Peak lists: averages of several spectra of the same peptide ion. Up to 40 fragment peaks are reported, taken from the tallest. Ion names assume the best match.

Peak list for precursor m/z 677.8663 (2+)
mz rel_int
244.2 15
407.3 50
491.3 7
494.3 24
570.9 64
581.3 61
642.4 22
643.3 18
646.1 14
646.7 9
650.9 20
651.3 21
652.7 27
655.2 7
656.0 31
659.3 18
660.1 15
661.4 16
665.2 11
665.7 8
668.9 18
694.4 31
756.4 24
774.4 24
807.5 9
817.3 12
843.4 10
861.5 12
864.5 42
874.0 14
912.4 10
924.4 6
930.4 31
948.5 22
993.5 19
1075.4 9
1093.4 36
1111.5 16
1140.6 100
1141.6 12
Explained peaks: 244.2 [y2 +PK] | 407.3 [y3 +Y] | 494.3 [y4 +S] | 581.3 [y5 +S] | 694.4 [y6 +L] | 807.5 [y7 +L] | 864.5 [y8 +G] | 993.5 [y9 +E] | 1140.6 [y10 +F] | 570.9 [y10++] | 491.3 [b4] | 661.4 [b6 +GL] | 774.4 [b7 +L] | 861.5 [b8 +S] | 948.5 [b9 +S] | 1111.5 [b10 +Y] | 756.4 [b7-H2O] | 843.4 [b8-H2O] | 668.9 [prec-H2O++] | 1141.6 [y10 iso1]
Proposed peptide: TIFEGLLSSYPK
Estimated probability: 99%
Also possible: none found
Chemical formula: C64H99N13O19 | Theoretical neutral mass: 1353.7180 Da | Backbone bonds with an ion: 9 of 11 | Residues whose order the peaks leave open: T1-I2, P11-K12

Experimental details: The sample was taken from Schizosaccharomyces pombe. The fragments were produced by CID. Expect fragment mass errors of up to 0.5 m/z.